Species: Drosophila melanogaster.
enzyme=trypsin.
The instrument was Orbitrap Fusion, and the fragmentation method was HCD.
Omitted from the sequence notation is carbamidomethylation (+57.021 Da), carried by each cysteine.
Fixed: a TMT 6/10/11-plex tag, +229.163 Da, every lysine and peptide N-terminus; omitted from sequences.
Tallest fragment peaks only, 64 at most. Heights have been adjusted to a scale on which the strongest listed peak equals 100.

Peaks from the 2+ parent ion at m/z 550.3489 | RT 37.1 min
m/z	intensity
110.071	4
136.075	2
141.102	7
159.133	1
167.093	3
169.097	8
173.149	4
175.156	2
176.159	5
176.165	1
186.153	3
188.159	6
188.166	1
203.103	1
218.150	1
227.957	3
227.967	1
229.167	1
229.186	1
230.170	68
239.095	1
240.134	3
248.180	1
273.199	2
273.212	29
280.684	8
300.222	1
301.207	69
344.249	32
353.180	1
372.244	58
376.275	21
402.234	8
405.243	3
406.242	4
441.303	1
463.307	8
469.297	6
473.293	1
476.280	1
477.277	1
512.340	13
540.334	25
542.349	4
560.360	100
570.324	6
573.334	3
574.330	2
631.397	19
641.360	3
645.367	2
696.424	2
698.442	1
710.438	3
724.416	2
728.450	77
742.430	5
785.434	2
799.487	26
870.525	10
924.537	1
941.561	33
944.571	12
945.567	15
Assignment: AAPAPSK (prob. 99%)
Modifications: only the fixed ones
Calculated mass: 1098.6803 Da
Precursor neutral mass: 1098.683 Da
Order not shown by the fragments: none
Interpreted peaks: {"internal AP-CO": 141.102, "internal AP": 169.097, "cleaved tag": 230.170, "internal APA": 240.134, "a1": 273.212, "b1": 301.207, "a2": 344.249, "internal PAPS": 353.180, "b2": 372.244, "y1": 376.275, "a3": 441.303, "y2": 463.307, "b3": 469.297, "a4": 512.340, "b4": 540.334, "y3-H2O": 542.349, "y3": 560.360, "y4": 631.397, "a6": 696.424, "y5-H2O": 710.438, "b6": 724.416, "y5": 728.450, "y6": 799.487}